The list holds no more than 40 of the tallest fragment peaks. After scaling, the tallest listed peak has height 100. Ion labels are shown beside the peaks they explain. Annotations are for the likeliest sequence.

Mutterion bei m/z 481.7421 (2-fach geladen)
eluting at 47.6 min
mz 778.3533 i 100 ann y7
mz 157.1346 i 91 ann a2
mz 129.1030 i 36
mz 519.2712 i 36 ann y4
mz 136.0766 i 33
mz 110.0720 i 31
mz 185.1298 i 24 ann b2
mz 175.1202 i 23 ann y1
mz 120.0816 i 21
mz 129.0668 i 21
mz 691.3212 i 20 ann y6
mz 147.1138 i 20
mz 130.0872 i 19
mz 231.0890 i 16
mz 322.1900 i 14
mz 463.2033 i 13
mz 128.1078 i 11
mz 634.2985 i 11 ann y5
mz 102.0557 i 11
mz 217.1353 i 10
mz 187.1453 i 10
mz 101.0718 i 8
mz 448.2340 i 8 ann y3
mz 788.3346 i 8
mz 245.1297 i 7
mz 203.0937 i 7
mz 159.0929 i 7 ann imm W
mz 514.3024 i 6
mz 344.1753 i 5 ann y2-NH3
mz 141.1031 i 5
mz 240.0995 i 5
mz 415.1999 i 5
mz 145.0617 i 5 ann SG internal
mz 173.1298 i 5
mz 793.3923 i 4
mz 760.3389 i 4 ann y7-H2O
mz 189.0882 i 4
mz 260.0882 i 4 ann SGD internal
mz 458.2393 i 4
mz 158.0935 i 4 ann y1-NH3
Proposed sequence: ALSGDASWR - 0.99
Monoisotopic mass: 961.4617 Da; Matched intensity: 51%; Protein: Protein phosphatase PP2A regulatory subunit A (101741848, A0A8R2AK35); Position in protein: 252-260; Organism: Bombyx mori; Measured neutral mass: 961.470 Da; Residues the ladder does not order: A1-L2, S7-W8

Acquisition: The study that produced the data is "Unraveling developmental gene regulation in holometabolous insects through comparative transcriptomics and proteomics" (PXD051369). The sample was taken from Bombyx mori. The sample: material: whole animal; time: egg, freshly laid (white); stage: egg. The proteins were cleaved with trypsin. Instrument: Orbitrap Exploris 480 (fragmentation by HCD).